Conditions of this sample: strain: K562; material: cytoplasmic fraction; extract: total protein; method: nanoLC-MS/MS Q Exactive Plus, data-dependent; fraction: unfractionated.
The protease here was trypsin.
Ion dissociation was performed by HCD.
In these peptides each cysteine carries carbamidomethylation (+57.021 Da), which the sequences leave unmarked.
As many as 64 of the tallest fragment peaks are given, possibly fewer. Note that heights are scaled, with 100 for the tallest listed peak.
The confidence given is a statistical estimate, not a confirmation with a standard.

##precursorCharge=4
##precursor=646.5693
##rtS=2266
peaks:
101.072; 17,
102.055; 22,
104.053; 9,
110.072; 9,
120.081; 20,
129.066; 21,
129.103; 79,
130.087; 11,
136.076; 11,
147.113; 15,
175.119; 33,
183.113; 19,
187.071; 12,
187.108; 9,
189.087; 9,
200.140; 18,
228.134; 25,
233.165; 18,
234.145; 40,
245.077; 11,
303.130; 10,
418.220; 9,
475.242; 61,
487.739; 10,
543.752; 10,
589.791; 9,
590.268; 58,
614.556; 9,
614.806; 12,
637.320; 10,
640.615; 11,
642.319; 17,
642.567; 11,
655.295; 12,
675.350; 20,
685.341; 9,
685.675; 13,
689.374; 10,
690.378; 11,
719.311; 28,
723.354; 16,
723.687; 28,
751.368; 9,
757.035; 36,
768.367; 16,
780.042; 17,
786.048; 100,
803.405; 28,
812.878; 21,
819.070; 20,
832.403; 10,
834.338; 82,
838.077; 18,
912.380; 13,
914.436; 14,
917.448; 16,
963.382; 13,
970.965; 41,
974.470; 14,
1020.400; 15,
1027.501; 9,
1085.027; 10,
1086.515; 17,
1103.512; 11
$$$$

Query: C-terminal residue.
Lysine, symbol K.

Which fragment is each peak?
mz,ion
147.113,y1
234.145,y2
655.295,y5
914.436,y7
1086.515,y9
812.878,y13++
970.965,y16++
1027.501,y17++
685.341,y17+++
723.354,y18+++
757.035,y19+++
786.048,y20+++
589.791,y20++++
819.070,y21+++
614.556,y21++++
838.077,y22+++
129.066,b2
228.134,b3
129.103,y1-H2O
130.087,y1-NH3
101.072,a2
200.140,a3
642.319,precursor-NH3++++
303.130,internal-STN
102.055,imm(E)
104.053,imm(M)
110.072,imm(H)
136.076,imm(Y)
614.806,y21++++ isotope
642.567,precursor-NH3++++ isotope
685.675,y17+++ isotope
723.687,y18+++ isotope

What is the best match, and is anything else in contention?
AGVSTNISTKHQCITAMKEYESK (very strong, 99%)